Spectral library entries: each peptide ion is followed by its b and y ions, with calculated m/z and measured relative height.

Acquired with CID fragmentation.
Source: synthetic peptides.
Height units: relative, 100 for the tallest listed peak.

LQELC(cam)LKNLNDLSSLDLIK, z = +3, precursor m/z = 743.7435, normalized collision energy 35
	ion 242.150: 10.0 (b2)
	ion 371.193: 7.0 (b3)
	ion 373.281: 3.0 (y3)
	ion 484.277: 5.0 (b4)
	ion 488.308: 7.0 (y4)
	ion 500.268: 3.0 (b8^2)
	ion 556.810: 9.0 (b9^2)
	ion 559.309: 1.0 (y10^2)
	ion 601.392: 8.0 (y5)
	ion 613.832: 8.0 (b10^2)
	ion 615.851: 4.0 (y11^2)
	ion 644.307: 7.0 (b5)
	ion 671.345: 31.0 (b11^2)
	ion 672.872: 5.0 (y12^2)
	ion 688.424: 23.0 (y6)
	ion 727.887: 18.0 (b12^2)
	ion 736.920: 6.0 (y13^2)
	ion 757.391: 10.0 (b6)
	ion 771.403: 4.0 (b13^2)
	ion 775.456: 64.0 (y7)
	ion 793.462: 10.0 (y14^2)
	ion 871.461: 5.0 (b15^2)
	ion 873.477: 31.0 (y15^2)
	ion 885.486: 4.0 (b7)
	ion 888.540: 20.0 (y8)
	ion 928.975: 6.0 (b16^2)
	ion 930.019: 31.0 (y16^2)
	ion 985.517: 22.0 (b17^2)
	ion 994.540: 100.0 (y17^2)
	ion 999.529: 4.0 (b8)
	ion 1003.567: 21.0 (y9)
	ion 1042.059: 8.0 (b18^2)
	ion 1058.570: 2.0 (y18^2)
	ion 1112.613: 4.0 (b9)
	ion 1117.610: 16.0 (y10)
	ion 1226.656: 1.0 (b10)
	ion 1344.737: 2.0 (y12)

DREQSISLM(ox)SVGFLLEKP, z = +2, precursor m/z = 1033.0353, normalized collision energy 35
	ion 373.208: 3.3 (y3)
	ion 401.178: 3.3 (b3)
	ion 486.292: 6.7 (y4)
	ion 529.237: 10.0 (b4)
	ion 582.272: 3.3 (b10^2)
	ion 599.376: 10.0 (y5)
	ion 616.269: 10.0 (b5)
	ion 631.806: 6.7 (b11^2)
	ion 660.317: 3.3 (b12^2)
	ion 725.405: 10.0 (y13^2)
	ion 729.353: 66.7 (b6)
	ion 733.851: 6.7 (b13^2)
	ion 746.445: 10.0 (y6)
	ion 790.393: 10.0 (b14^2)
	ion 803.466: 16.7 (y7)
	ion 816.385: 16.7 (b7)
	ion 832.950: 6.7 (y15^2)
	ion 846.935: 10.0 (b15^2)
	ion 897.471: 10.0 (y16^2)
	ion 902.535: 23.3 (y8)
	ion 911.456: 20.0 (b16^2)
	ion 929.469: 26.7 (b8)
	ion 975.504: 100.0 (b17^2)
	ion 989.567: 16.7 (y9)
	ion 1076.504: 26.7 (b9)
	ion 1136.602: 6.7 (y10)
	ion 1163.536: 13.3 (b10)
	ion 1262.604: 66.7 (b11)
	ion 1319.626: 13.3 (b12)
	ion 1336.718: 10.0 (y12)
	ion 1466.694: 26.7 (b13)
	ion 1579.778: 30.0 (b14)
	ion 1692.863: 40.0 (b15)
	ion 1821.905: 36.7 (b16)

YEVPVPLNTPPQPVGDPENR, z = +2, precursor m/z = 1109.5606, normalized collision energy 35
	ion 392.182: 2.0 (b3)
	ion 489.234: 4.0 (b4)
	ion 515.257: 29.0 (y4)
	ion 588.303: 8.0 (b5)
	ion 603.299: 2.0 (y11^2)
	ion 630.284: 2.0 (y5)
	ion 687.306: 8.0 (y6)
	ion 798.440: 3.0 (b7)
	ion 815.913: 59.0 (y15^2)
	ion 883.427: 24.0 (y8)
	ion 912.483: 5.0 (b8)
	ion 913.973: 100.0 (y17^2)
	ion 963.508: 24.0 (y18^2)
	ion 1013.530: 20.0 (b9)
	ion 1205.591: 48.0 (y11)
	ion 1207.636: 2.0 (b11)
	ion 1306.639: 9.0 (y12)
	ion 1335.694: 13.0 (b12)
	ion 1420.682: 7.0 (y13)
	ion 1531.816: 7.0 (b14)
	ion 1630.818: 43.0 (y15)
	ion 1703.864: 12.0 (b16)
	ion 1826.940: 2.0 (y17)

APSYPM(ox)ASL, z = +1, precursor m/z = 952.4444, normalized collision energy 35
	ion 419.193: 2.0 (b4)
	ion 437.206: 1.0 (y4)
	ion 516.245: 7.0 (b5)
	ion 534.259: 100.0 (y5)
	ion 663.281: 7.0 (b6)
	ion 697.323: 18.0 (y6)
	ion 734.318: 17.0 (b7)
	ion 784.355: 5.0 (y7)
	ion 821.350: 12.0 (b8)
	ion 881.407: 6.0 (y8)

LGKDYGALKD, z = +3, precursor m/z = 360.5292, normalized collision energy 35
	ion 134.045: 2.0 (y1)
	ion 223.634: 4.0 (y4^2)
	ion 252.145: 2.0 (y5^2)
	ion 262.140: 3.0 (y2)
	ion 289.153: 2.0 (b5^2)
	ion 317.663: 4.0 (b6^2)
	ion 333.676: 2.0 (y6^2)
	ion 353.182: 3.0 (b7^2)
	ion 375.224: 9.0 (y3)
	ion 414.235: 2.0 (b4)
	ion 446.261: 6.0 (y4)
	ion 455.237: 6.0 (y8^2)
	ion 473.771: 2.0 (b9^2)
	ion 483.748: 100.0 (y9^2)
	ion 503.282: 4.0 (y5)
	ion 577.298: 2.0 (b5)
	ion 634.320: 2.0 (b6)
	ion 705.357: 2.0 (b7)

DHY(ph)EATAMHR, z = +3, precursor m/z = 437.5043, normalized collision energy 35
	ion 156.593: 7.0 (y2^2)
	ion 175.119: 30.0 (y1)
	ion 222.113: 14.0 (y3^2)
	ion 253.093: 24.0 (b2)
	ion 257.631: 40.0 (y4^2)
	ion 308.155: 31.0 (y5^2)
	ion 312.178: 58.0 (y2)
	ion 313.086: 11.0 (b4^2)
	ion 343.674: 18.0 (y6^2)
	ion 348.605: 7.0 (b5^2)
	ion 399.129: 100.0 (b6^2)
	ion 408.195: 9.0 (y7^2)
	ion 443.218: 61.0 (y3)
	ion 496.123: 5.0 (b3)
	ion 500.168: 4.0 (b8^2)
	ion 514.255: 74.0 (y4)
	ion 529.710: 49.0 (y8^2)
	ion 568.697: 22.0 (b9^2)
	ion 598.239: 7.0 (y9^2)
	ion 615.303: 12.0 (y5)
	ion 625.165: 19.0 (b4)
	ion 686.340: 3.0 (y6)
	ion 696.203: 32.0 (b5)
	ion 797.250: 15.0 (b6)
	ion 868.287: 10.0 (b7)
	ion 999.328: 2.0 (b8)